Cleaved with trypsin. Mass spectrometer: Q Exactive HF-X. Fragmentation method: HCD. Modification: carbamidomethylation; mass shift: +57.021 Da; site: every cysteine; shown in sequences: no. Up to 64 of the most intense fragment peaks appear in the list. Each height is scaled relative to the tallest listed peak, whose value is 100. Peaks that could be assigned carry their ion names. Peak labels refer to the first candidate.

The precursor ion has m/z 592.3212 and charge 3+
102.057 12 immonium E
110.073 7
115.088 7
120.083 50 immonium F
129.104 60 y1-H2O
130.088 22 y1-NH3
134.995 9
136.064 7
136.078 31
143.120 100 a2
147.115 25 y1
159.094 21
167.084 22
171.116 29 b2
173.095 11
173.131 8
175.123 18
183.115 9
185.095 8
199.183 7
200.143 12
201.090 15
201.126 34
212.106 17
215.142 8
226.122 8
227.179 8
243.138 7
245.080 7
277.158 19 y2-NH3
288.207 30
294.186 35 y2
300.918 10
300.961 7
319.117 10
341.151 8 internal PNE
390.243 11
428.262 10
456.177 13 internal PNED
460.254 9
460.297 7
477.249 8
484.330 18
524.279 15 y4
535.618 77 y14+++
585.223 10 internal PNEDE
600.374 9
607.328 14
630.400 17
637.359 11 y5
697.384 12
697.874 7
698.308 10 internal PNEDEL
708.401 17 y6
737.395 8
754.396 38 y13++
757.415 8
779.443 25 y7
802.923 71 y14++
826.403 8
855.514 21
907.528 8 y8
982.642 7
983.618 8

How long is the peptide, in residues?
The peptide has 16 residues.

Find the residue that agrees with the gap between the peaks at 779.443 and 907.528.
The peaks are 128.085 apart, matching lysine (K) with residue mass 128.095.

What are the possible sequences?
GLPNEDELKAAITEFK - near certain, 99%